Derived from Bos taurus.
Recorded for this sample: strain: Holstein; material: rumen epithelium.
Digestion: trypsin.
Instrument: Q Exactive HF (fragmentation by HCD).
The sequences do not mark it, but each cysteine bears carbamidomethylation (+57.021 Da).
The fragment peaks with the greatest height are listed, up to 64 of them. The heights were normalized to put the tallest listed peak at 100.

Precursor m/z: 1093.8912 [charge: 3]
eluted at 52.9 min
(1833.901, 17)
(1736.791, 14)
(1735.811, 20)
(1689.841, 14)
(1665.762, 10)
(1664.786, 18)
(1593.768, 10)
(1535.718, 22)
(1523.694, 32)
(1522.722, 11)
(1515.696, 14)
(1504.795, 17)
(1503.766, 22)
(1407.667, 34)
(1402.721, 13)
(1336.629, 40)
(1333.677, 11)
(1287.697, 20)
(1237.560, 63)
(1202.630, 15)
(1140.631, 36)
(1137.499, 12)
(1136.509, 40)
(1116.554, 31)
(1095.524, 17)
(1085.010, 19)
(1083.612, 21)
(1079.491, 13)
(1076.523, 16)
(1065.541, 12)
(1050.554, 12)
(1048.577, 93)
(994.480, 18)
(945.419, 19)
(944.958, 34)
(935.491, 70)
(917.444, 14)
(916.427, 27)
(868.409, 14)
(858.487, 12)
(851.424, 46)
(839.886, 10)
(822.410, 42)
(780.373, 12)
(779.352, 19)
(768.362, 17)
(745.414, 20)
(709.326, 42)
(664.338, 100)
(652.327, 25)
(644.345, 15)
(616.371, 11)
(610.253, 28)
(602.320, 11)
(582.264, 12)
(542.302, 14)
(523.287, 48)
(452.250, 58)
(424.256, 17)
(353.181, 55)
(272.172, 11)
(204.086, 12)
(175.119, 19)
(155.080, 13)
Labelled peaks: 542.302 y9^2; 610.253 b7; 616.371 y5; 644.345 y11^2; 709.326 b8; 745.414 y6; 822.410 b9; 858.487 y7; 917.444 y17^2; 935.491 b10; 1048.577 b11; 1083.612 y9; 1116.554 y21^2; 1140.631 y10; 1202.630 b13; 1287.697 y11; 1333.677 b14; 1402.721 y12; 1503.766 y13; 1689.841 y15; 1833.901 y17
Best hit: TGGGEHAVLLLPGMLGSGETDFGPQIENLNKK
Confidence: 99%
Runners-up: n/a
Modifications: none
Formula: C143H231N39O47S
Monoisotopic mass: 3278.6605 Da
Precursor mass error: -2.7 ppm
Bonds covered: 17 of 31
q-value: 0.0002
From protein: Biphenyl hydrolase like (BPHL, F1MFG7)
Protein positions: 68-99
Taxon: Bos taurus
Observed mass: 3278.652 Da